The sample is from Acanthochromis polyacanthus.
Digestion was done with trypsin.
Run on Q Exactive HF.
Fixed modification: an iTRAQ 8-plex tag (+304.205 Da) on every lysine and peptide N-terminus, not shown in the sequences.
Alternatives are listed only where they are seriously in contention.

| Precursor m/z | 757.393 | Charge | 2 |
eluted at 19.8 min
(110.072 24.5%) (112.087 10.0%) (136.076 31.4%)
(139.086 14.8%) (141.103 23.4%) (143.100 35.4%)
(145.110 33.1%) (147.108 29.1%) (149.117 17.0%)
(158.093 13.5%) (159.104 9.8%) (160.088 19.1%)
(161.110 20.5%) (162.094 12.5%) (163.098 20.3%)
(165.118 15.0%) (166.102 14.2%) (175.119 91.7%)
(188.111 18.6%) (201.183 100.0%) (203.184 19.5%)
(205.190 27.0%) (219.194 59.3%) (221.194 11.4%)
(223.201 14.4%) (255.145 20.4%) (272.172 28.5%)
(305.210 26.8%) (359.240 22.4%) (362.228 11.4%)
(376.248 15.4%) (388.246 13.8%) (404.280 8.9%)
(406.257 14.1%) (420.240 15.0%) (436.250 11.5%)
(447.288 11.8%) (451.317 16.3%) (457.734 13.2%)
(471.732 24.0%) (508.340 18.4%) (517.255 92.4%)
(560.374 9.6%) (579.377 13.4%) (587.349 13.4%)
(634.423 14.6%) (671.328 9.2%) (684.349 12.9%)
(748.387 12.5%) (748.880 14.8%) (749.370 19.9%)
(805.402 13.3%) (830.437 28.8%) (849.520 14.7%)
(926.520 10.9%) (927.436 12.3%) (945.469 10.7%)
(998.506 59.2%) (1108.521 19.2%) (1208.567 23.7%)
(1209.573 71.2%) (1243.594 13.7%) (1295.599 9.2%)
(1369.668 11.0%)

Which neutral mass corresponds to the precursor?
The expression (m/z − 1.00728) × 2 evaluates to 1512.771 Da.

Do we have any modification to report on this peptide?
No modifications to list.

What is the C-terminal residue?
R, arginine.

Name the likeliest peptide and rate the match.
#1 TYDNEVEALR (very strong)

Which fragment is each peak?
[(112.087, "imm(R-NH3)"), (136.076, "imm(Y)"), (158.093, "y1-NH3"), (175.119, "y1"), (305.210, "intact tag"), (359.240, "y3"), (406.257, "b1"), (587.349, "y5"), (684.349, "b3"), (748.387, "parent-H2O(2+)"), (748.880, "parent-NH3(2+)"), (830.437, "y7"), (927.436, "b5"), (945.469, "y8"), (1108.521, "y9"), (1208.567, "b8-H2O")]

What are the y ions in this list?
y1, y3, y5, y7, y8 and y9.

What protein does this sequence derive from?
Myosin VAa (A0A3Q1FN28), residues 1324 to 1333; number of other genes with the same peptide: 1.